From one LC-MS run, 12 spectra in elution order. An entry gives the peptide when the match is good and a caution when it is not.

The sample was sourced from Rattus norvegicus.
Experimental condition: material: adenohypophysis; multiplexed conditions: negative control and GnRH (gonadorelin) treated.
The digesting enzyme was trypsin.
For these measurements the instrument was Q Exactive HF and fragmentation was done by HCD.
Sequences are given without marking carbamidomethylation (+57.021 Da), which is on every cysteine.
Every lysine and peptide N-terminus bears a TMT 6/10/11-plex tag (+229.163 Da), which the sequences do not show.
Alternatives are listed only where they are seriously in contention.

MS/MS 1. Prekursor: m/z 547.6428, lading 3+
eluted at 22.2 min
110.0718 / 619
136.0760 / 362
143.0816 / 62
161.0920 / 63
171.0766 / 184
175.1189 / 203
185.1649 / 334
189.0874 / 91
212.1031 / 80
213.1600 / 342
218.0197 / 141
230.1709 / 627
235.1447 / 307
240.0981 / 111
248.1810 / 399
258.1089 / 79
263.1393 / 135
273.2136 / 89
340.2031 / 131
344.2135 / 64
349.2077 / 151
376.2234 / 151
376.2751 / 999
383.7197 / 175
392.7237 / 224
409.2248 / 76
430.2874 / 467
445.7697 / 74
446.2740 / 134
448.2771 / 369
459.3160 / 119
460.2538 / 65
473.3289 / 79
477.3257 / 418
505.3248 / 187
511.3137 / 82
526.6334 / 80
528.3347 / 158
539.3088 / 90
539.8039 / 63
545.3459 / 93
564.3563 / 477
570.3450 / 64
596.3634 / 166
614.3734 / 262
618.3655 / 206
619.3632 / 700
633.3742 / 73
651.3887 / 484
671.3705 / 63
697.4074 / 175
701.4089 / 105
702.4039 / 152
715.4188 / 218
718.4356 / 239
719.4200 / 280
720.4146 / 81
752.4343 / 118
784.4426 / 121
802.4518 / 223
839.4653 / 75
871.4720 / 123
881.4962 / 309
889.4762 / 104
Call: SLPSTSSTSSTK, probability 99%
Modified residues: only the fixed ones; Share of listed intensity explained: 39%; Source protein: Nuclear factor 1 A-type (Nfia, P09414); Protein positions: 265-276
Fragment ions: [(230.1709, "tag ion"), (376.2751, "y1"), (430.2874, "b2"), (459.3160, "y2-18"), (477.3257, "y2"), (564.3563, "y3"), (596.3634, "b4-18"), (614.3734, "b4"), (633.3742, "y4-18"), (651.3887, "y4"), (697.4074, "b5-18"), (715.4188, "b5"), (752.4343, "y5"), (784.4426, "b6-18"), (802.4518, "b6"), (839.4653, "y6"), (871.4720, "b7-18"), (889.4762, "b7")]

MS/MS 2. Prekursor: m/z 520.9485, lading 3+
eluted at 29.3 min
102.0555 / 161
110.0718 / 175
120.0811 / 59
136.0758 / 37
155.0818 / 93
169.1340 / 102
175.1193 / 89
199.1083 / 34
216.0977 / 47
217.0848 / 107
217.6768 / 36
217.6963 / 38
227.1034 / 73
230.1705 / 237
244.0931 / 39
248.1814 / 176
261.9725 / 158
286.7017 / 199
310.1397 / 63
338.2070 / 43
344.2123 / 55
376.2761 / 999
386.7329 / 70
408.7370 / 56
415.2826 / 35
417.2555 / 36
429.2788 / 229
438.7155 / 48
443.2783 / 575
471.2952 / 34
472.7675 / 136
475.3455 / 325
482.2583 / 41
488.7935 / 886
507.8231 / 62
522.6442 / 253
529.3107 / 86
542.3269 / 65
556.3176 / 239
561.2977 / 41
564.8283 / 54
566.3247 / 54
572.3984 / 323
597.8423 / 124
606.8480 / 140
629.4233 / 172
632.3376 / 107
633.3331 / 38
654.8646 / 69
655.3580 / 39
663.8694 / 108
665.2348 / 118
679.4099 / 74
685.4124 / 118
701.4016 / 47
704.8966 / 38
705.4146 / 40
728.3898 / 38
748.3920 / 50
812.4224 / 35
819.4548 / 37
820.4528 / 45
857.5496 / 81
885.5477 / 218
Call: NVIEPM(+15.99)ASEGLR, probability 90%
Modified residues: oxidation on M6; Share of listed intensity explained: 18%
Fragment ions: [(102.0555, "imm. E"), (175.1193, "y1"), (230.1705, "tag ion"), (344.2123, "b1"), (415.2826, "a2"), (438.7155, "y8^2+"), (443.2783, "b2"), (561.2977, "y5"), (632.3376, "y6"), (685.4124, "b4"), (812.4224, "y8-64")]

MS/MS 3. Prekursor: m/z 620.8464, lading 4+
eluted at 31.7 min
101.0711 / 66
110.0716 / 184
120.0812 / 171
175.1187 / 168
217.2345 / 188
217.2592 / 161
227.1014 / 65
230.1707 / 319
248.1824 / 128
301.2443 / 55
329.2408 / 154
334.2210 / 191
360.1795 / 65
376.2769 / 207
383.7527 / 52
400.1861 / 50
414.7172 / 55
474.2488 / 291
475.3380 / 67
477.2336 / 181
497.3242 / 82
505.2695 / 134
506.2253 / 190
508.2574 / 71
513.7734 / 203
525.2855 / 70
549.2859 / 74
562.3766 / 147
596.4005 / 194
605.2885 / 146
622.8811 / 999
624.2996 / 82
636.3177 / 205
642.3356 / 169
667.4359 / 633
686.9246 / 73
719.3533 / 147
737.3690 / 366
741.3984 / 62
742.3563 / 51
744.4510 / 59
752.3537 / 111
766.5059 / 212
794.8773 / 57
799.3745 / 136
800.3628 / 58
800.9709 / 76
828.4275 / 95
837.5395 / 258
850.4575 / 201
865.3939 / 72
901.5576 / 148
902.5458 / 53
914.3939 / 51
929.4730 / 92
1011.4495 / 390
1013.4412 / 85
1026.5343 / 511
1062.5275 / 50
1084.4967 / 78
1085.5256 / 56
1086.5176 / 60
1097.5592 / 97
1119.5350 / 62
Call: SCFQQNNNKPEISVK, probability 90%
Modified residues: only the fixed ones; Share of listed intensity explained: 16%; Source protein: Utrophin (Utrn, G3V7L1); Protein positions: 3009-3023
Fragment ions: [(101.0711, "imm. Q"), (120.0812, "imm. F"), (230.1707, "tag ion"), (376.2769, "y1"), (475.3380, "y2"), (477.2336, "b2"), (562.3766, "y3"), (624.2996, "b3"), (686.9246, "y8^2+"), (752.3537, "b4"), (800.9709, "y10^2+"), (901.5576, "y6")]
Probably co-isolated: VPAVAVAPTSVHSSVGR/3 at m/z 621.70, with y1 175.1187, b3 497.3242, y5 505.2695, b5 667.4359, y7 741.3984, b6 766.5059, y8 828.4275, b7 837.5395, y9 929.4730, y10 1026.5343

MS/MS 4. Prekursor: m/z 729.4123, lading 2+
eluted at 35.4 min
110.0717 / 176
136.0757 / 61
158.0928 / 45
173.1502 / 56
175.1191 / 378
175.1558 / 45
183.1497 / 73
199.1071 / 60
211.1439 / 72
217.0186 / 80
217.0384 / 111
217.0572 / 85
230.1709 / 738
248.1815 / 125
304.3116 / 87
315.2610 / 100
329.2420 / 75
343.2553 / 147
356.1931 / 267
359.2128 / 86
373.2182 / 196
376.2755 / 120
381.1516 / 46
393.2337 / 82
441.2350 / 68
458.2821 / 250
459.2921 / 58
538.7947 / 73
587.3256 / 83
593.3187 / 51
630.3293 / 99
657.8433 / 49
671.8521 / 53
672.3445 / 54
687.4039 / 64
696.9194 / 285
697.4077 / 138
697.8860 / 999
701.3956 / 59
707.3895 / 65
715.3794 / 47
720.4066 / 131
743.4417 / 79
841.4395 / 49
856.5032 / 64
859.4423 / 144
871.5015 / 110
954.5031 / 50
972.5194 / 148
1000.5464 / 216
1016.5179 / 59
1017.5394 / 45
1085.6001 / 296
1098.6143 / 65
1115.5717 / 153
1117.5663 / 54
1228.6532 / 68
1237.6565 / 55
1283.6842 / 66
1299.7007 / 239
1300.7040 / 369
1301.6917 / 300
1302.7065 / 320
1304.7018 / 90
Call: LDEQGSIIPTR, probability 99%
Modified residues: only the fixed ones; Share of listed intensity explained: 40%; Source protein: Anaphase-promoting complex subunit 4 (Anapc4, A0ABK0LM14); Protein positions: 707-717
Fragment ions: [(158.0928, "y1-17"), (175.1191, "y1"), (230.1709, "tag ion"), (315.2610, "a1"), (343.2553, "b1"), (356.1931, "y3-17"), (373.2182, "y3"), (458.2821, "b2"), (587.3256, "b3"), (715.3794, "b4"), (720.4066, "precursor-18^2+"), (743.4417, "y7"), (859.4423, "b6"), (871.5015, "y8"), (954.5031, "b7-18"), (972.5194, "b7"), (1000.5464, "y9"), (1085.6001, "b8"), (1115.5717, "y10")]

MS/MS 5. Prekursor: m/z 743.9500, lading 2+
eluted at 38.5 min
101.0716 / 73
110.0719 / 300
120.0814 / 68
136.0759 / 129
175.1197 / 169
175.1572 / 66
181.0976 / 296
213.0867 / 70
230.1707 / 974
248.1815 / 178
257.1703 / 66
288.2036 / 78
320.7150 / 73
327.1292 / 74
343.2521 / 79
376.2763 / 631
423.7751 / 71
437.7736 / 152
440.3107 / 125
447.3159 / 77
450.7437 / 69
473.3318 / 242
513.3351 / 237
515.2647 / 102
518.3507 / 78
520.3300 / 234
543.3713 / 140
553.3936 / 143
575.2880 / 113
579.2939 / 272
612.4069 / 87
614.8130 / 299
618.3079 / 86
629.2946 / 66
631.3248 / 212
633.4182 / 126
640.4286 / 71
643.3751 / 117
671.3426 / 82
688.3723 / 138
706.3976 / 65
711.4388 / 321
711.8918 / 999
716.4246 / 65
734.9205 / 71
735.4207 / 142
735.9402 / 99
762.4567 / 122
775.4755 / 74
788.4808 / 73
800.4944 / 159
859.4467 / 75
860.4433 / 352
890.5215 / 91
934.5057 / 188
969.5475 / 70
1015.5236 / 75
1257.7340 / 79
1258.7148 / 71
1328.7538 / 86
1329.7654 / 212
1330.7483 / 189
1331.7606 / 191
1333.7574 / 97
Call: PLLSAEEAAK, probability 80%
Fragment ions: [(230.1707, "tag ion"), (376.2763, "y1"), (440.3107, "b2"), (447.3159, "y2"), (518.3507, "y3"), (553.3936, "b3"), (640.4286, "b4"), (934.5057, "y7"), (969.5475, "b7")]

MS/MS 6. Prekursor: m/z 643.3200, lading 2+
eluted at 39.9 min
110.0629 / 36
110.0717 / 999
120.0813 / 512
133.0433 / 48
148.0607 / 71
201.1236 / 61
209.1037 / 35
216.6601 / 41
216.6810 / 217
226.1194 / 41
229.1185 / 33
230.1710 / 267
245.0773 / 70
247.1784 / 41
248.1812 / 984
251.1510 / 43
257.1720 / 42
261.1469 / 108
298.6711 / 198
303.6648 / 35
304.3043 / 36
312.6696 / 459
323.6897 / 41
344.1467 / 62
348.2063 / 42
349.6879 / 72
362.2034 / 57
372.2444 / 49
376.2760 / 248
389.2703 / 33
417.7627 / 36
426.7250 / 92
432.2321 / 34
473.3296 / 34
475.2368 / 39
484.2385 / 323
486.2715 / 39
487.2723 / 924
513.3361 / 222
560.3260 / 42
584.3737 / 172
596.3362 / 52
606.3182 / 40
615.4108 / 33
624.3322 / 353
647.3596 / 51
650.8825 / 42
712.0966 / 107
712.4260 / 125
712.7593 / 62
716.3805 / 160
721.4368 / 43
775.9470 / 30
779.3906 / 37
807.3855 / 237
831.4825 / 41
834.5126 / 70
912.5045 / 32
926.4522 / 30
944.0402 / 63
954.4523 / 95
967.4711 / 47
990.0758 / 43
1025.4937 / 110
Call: VSSGSCFALE, probability 90%
Modified residues: only the fixed ones; Share of listed intensity explained: 18%; Source protein: Mitochondrial carrier homolog 1 (Mtch1, B0BN30); Protein positions: 380-389
Fragment ions: [(120.0813, "imm. F"), (133.0433, "imm. C(cam)"), (148.0607, "y1"), (230.1710, "tag ion"), (261.1469, "y2"), (560.3260, "b4"), (647.3596, "b5"), (779.3906, "a6"), (807.3855, "b6"), (954.4523, "b7"), (1025.4937, "b8")]

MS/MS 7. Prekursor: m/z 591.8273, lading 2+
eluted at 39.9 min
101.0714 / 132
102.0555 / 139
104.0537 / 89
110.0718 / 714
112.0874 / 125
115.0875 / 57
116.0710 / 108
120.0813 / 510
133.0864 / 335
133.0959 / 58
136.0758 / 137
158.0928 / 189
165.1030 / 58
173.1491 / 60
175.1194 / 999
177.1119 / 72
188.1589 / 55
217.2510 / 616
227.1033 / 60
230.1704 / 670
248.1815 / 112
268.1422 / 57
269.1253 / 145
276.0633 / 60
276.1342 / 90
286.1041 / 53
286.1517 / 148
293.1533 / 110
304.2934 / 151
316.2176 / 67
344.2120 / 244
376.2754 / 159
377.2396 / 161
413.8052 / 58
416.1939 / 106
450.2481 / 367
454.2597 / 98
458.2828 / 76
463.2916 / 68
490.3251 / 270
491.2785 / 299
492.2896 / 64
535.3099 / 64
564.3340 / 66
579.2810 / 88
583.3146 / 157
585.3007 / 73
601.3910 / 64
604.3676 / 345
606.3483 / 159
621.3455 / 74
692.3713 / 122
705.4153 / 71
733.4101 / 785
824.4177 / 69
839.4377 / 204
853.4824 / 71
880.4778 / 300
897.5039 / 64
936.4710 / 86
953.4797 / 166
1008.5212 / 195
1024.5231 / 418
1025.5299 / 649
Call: NFLEFQR, probability 99%
Modified residues: only the fixed ones; Share of listed intensity explained: 51%
Fragment ions: [(101.0714, "imm. Q"), (102.0555, "imm. E"), (112.0874, "imm. R-17"), (120.0813, "imm. F"), (158.0928, "y1-17"), (175.1194, "y1"), (230.1704, "tag ion"), (276.1342, "FQ internal"), (286.1517, "y2-17"), (316.2176, "a1"), (344.2120, "b1"), (450.2481, "y3"), (463.2916, "a2"), (491.2785, "b2"), (579.2810, "y4"), (583.3146, "precursor-17^2+"), (604.3676, "b3"), (692.3713, "y5"), (705.4153, "a4"), (733.4101, "b4"), (839.4377, "y6"), (880.4778, "b5"), (1008.5212, "b6")]

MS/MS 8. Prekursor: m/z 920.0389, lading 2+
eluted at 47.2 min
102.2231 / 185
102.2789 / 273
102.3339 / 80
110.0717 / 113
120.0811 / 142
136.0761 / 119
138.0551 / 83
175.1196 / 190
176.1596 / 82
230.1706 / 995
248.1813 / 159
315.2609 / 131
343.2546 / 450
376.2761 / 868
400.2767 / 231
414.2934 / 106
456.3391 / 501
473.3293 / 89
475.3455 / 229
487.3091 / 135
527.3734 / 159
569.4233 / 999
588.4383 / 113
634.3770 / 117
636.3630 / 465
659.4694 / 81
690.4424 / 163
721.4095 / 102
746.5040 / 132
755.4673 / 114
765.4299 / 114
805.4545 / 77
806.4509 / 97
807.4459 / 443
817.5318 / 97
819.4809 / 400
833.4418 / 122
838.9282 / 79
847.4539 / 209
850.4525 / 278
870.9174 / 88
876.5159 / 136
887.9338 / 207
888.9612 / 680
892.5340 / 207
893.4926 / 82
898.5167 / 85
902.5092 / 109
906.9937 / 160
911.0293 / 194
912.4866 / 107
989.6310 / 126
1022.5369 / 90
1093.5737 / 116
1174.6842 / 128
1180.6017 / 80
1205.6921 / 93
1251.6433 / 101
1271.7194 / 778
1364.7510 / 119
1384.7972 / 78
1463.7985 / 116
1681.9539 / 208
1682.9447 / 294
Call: GLSFSEATASALVK, probability 98%
Modified residues: only the fixed ones; Share of listed intensity explained: 30%; Source protein: Gamma-adducin (Add3, Q62847); Protein positions: 178-191
Fragment ions: [(120.0811, "imm. F"), (230.1706, "tag ion"), (376.2761, "y1"), (400.2767, "b2"), (475.3455, "y2"), (487.3091, "b3"), (634.3770, "b4"), (659.4694, "y4"), (721.4095, "b5"), (746.5040, "y5"), (817.5318, "y6"), (850.4525, "b6"), (911.0293, "precursor-18^2+"), (1022.5369, "b8"), (1093.5737, "b9"), (1180.6017, "b10"), (1205.6921, "y10"), (1251.6433, "b11"), (1463.7985, "b13")]

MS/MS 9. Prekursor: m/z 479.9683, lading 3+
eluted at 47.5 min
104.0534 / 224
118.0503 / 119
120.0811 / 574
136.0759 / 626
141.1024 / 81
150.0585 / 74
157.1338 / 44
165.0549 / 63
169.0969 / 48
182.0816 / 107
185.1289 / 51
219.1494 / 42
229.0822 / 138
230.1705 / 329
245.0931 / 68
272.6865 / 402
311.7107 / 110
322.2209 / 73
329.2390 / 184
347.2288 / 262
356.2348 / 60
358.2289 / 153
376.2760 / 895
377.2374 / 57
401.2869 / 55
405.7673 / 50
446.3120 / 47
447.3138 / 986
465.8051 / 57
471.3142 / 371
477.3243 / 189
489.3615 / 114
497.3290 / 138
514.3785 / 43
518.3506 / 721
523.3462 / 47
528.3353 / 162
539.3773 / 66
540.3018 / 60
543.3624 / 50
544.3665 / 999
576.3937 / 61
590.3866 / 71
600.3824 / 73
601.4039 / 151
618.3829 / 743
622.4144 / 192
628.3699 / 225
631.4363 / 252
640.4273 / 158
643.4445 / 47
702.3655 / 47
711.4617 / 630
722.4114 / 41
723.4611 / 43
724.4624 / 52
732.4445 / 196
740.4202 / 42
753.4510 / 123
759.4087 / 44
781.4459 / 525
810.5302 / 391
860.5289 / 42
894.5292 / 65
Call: QLFYLPAK, probability 99%
Modified residues: only the fixed ones; Share of listed intensity explained: 54%; Source protein: Mortality factor 4-like protein 1 (Morf4l1, Q6AYU1); Protein positions: 180-187
Fragment ions: [(120.0811, "imm. F"), (136.0759, "imm. Y"), (141.1024, "PA-28 internal"), (169.0969, "PA internal"), (230.1705, "tag ion"), (272.6865, "y3^2+"), (358.2289, "b1"), (376.2760, "y1"), (447.3138, "y2"), (471.3142, "b2"), (544.3665, "y3"), (590.3866, "a3"), (618.3829, "b3"), (640.4273, "y4-17"), (753.4510, "a4"), (781.4459, "b4"), (894.5292, "b5")]

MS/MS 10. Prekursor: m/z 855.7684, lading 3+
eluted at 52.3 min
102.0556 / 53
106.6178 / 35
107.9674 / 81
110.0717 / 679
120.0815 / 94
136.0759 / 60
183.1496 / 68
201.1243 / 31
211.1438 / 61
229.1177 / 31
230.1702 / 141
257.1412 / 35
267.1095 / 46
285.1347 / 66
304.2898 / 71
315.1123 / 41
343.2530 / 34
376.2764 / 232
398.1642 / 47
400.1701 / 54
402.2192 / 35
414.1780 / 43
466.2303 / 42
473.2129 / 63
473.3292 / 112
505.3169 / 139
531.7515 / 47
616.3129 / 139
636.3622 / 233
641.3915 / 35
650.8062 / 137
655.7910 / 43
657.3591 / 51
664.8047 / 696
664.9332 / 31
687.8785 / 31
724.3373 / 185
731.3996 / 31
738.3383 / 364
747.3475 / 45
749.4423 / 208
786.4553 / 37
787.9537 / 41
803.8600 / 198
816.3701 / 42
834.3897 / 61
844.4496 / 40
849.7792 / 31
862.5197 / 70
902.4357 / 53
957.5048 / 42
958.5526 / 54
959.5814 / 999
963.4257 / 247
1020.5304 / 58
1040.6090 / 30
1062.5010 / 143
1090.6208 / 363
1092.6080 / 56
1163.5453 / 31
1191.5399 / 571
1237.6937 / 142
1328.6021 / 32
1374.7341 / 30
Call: GDVDMSEVEHFMPILMEK, probability 99%
Modified residues: only the fixed ones; Share of listed intensity explained: 80%; Source protein: AP-1 complex subunit mu-1 (Ap1m1, Q32Q06); Protein positions: 23-40
Fragment ions: [(102.0556, "imm. E"), (110.0717, "imm. H"), (120.0815, "imm. F"), (183.1496, "PI-28 internal"), (201.1243, "EV-28 internal"), (211.1438, "PI internal"), (229.1177, "EV internal"), (230.1702, "tag ion"), (257.1412, "HF-28 internal"), (267.1095, "EH internal"), (285.1347, "HF internal"), (376.2764, "y1"), (402.2192, "b2"), (414.1780, "EHF internal"), (505.3169, "y2"), (616.3129, "b4"), (636.3622, "y3"), (655.7910, "b10-18^2+"), (664.8047, "b10^2+"), (687.8785, "y9^2+"), (738.3383, "b11^2+"), (747.3475, "b5"), (749.4423, "y4"), (803.8600, "b12^2+"), (816.3701, "b6-18"), (834.3897, "b6"), (862.5197, "y5"), (959.5814, "y6"), (963.4257, "b7"), (1062.5010, "b8"), (1090.6208, "y7"), (1163.5453, "a9"), (1191.5399, "b9"), (1237.6937, "y8"), (1328.6021, "b10"), (1374.7341, "y9")]

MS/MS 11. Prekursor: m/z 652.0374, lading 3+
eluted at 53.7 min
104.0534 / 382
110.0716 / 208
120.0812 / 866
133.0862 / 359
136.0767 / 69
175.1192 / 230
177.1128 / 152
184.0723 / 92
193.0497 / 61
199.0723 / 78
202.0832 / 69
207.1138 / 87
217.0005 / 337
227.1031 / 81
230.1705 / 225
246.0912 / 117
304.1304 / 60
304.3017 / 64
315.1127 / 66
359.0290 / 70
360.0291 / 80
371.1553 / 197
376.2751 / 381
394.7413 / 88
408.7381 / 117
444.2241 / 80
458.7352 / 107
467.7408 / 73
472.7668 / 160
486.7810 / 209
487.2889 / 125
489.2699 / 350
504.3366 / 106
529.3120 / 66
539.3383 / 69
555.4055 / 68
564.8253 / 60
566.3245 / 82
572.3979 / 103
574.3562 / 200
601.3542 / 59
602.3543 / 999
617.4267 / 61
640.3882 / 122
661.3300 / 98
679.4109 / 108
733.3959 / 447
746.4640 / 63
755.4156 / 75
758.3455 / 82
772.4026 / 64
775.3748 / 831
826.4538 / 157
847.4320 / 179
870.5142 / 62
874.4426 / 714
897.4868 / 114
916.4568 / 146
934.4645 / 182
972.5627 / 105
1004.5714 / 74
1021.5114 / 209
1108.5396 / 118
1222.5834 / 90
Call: AQHLHQLAADTYK, probability 99%
Modified residues: only the fixed ones; Share of listed intensity explained: 17%; Source protein: Somatotropin (Gh1, P01244); Protein positions: 43-55
Fragment ions: [(110.0716, "imm. H"), (136.0767, "imm. Y"), (230.1705, "tag ion"), (376.2751, "y1"), (408.7381, "b5^2+"), (472.7668, "b6^2+"), (529.3120, "b7^2+"), (539.3383, "y2"), (564.8253, "b8^2+"), (566.3245, "b3"), (640.3882, "y3"), (679.4109, "b4"), (755.4156, "y4"), (826.4538, "y5"), (897.4868, "y6")]

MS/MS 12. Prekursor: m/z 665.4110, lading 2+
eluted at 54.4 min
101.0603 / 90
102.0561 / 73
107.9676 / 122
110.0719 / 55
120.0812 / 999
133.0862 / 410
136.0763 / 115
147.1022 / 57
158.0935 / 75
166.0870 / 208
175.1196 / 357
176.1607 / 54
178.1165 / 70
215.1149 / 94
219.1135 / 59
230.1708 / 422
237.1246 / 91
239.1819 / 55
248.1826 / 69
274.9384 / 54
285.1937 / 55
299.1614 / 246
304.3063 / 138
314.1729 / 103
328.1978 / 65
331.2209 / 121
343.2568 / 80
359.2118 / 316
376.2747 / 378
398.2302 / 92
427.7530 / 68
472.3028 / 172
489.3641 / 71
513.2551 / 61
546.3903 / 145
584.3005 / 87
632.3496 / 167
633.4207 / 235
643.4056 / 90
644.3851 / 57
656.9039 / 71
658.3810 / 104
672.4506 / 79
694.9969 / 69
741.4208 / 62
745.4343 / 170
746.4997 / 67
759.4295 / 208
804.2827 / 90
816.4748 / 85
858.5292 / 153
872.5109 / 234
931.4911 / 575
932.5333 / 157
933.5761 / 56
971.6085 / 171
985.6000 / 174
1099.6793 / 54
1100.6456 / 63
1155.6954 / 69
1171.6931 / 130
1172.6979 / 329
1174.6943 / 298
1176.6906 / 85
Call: ELWTILLGR, probability 99%
Modified residues: only the fixed ones; Share of listed intensity explained: 31%; Source protein: Nucleoporin NUP188 (Nup188, F1LRC6); Protein positions: 15-23
Fragment ions: [(102.0561, "imm. E"), (158.0935, "y1-17"), (175.1196, "y1"), (215.1149, "y2-17"), (230.1708, "tag ion"), (328.1978, "y3-17"), (331.2209, "a1"), (359.2118, "b1"), (472.3028, "b2"), (656.9039, "precursor-17^2+"), (658.3810, "b3"), (672.4506, "y6"), (741.4208, "b4-18"), (759.4295, "b4"), (858.5292, "y7"), (872.5109, "b5"), (971.6085, "y8"), (985.6000, "b6"), (1155.6954, "b8")]